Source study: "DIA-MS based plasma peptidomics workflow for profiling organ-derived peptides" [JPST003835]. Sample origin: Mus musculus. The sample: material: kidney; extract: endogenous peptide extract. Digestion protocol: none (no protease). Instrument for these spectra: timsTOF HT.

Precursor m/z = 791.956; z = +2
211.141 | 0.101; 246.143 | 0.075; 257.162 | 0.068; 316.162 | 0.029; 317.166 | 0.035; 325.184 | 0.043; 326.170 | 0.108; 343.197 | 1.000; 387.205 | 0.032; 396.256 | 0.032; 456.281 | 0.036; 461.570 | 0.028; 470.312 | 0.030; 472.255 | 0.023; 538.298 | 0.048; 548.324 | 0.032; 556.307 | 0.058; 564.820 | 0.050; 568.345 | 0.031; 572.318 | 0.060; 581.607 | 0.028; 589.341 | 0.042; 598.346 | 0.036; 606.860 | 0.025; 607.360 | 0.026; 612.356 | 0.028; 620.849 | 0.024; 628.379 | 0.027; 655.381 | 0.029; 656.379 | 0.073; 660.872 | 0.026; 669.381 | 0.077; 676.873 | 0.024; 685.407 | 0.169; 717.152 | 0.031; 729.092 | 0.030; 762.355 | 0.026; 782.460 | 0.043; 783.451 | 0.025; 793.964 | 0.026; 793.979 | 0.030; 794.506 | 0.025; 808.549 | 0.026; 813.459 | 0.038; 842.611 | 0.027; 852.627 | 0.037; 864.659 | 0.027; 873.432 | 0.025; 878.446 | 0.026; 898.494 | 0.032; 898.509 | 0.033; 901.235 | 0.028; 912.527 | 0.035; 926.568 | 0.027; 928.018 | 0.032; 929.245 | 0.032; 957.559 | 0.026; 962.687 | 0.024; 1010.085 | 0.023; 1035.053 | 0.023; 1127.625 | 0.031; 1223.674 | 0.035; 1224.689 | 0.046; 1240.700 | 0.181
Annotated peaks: 246.143 is y2 +LN | 343.197 is y3 +P | 456.281 is y4 +L | 898.494 is y8 | 257.162 is b3 +GKA | 572.318 is b6 +PFA | 685.407 is b7 +L | 813.459 is b8 +Q | 912.527 is b9 +V | 1127.625 is b11 +NT | 1240.700 is b12 +L | 620.849 is b12^2 | 669.381 is b13^2 +P | 325.184 is y3-H2O | 326.170 is y3-NH3 | 1223.674 is b12-NH3 | 660.872 is b13-NH3^2 | 316.162 is int(APF) | 387.205 is int(APFA) | 656.379 is int(PFALQV)
Peptide call: GKAPFALQVNTLPLN
Confidence: very strong
Mods: none
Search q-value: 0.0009
Protein's organism: Mus musculus
Precursor neutral mass: 1581.897 Da